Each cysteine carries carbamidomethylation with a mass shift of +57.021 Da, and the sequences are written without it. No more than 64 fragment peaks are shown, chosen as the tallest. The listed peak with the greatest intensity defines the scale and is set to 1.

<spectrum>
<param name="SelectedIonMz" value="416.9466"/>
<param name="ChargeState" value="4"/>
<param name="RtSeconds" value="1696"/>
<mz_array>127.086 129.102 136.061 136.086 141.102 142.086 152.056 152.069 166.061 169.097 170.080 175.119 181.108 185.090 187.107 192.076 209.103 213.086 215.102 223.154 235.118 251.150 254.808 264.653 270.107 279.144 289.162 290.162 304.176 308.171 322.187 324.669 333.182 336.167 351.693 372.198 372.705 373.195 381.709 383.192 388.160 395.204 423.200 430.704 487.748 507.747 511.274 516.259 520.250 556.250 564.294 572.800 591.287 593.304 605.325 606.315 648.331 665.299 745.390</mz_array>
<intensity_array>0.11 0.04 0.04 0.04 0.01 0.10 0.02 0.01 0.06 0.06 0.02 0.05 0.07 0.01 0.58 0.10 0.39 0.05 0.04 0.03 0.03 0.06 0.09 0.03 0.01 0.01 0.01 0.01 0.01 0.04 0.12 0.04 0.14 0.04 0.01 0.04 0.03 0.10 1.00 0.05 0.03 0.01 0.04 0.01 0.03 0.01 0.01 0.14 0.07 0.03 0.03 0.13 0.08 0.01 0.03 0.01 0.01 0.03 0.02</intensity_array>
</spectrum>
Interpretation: DVAHLGPDPHRQS(ph)R [99%]
PTMs: phosphorylation on S13
Molecular formula: C66H106N25O24P
Monoisotopic mass: 1663.7580 Da
Precursor error: -0.4 ppm
Protein: Dihydropyrimidinase-related protein 2 (Dpysl2, A0AAQ4VMY7)
Protein's organism: Mus musculus
Neutral mass: 1663.757 Da
Order taken from the database: D1-V2, A3-H4, L5-G6, P7-D8, P9-H10, R11-S13
Peak identities:
y1: 175.12
internal-AH-CO: 181.11
internal-PD-CO: 185.09
a2: 187.11
internal-AH: 209.10
internal-PD: 213.09
b2: 215.10
internal-HL-CO: 223.15
internal-PH: 235.12
internal-HL: 251.15
y4-H3PO4²⁺: 264.65
internal-GPD: 270.11
internal-VAH: 308.17
internal-AHL: 322.19
y5-H3PO4²⁺: 333.18
y3-H3PO4: 372.20
y6-H3PO4²⁺: 381.71
internal-LGPD: 383.19
a4: 395.20
b4: 423.20
y6²⁺: 430.70
y8-H3PO4²⁺: 487.75
y9-H3PO4²⁺: 516.26
b10²⁺: 520.25
y9-H2O²⁺: 556.25
y10-H3PO4²⁺: 572.80
b6: 593.30

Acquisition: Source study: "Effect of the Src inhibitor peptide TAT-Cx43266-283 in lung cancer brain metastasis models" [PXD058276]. Taxon: Mus musculus. The study tests whether the Src inhibitor peptide TAT-Cx43266-283 acts against lung cancer brain metastasis, using cancer stem cells from the murine LLC lung cancer line in vitro and as intracranial implants in immunocompetent mice. Phosphoproteomics of cells or brain tumour tissue was used to find signalling pathways changed by the peptide. Recorded for this sample: extract: phosphopeptides (titanium dioxide enrichment). Proteins were proteolysed with trypsin. Instrument used: Q Exactive.